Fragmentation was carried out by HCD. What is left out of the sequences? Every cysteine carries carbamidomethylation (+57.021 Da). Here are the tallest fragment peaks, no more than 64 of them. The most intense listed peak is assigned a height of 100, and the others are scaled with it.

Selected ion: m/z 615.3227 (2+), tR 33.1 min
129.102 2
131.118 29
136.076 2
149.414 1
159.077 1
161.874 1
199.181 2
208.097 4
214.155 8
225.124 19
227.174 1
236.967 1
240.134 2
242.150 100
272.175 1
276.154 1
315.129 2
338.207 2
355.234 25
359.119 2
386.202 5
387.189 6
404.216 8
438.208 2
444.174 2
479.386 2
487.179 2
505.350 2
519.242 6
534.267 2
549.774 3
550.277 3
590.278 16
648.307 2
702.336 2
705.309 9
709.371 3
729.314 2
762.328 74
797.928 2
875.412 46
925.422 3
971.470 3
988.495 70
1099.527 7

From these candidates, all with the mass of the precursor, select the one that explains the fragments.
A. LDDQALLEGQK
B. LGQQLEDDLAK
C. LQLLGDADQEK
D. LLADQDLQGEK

C, LQLLGDADQEK. How many b and y ions match? 0 for A, 0 for B, 11 for C and 2 for D.

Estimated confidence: high
Fragment assignments: 129.102: y1-H2O; 199.181: int(LL-CO); 214.155: a2; 225.124: b2-NH3; 227.174: int(LL); 242.150: b2; 276.154: y2; 315.129: int(ADQ); 338.207: b3-NH3; 355.234: b3; 359.119: int(GDAD); 386.202: y3-H2O; 387.189: y3-NH3; 404.216: y3; 438.208: y8^2; 444.174: int(ADQE); 519.242: y4; 549.774: y10-H2O^2; 550.277: y10-H2O^2 M+1; 590.278: y5; 705.309: y6; 762.328: y7; 875.412: y8; 971.470: y9-NH3; 988.495: y9; 1099.527: y10-NH3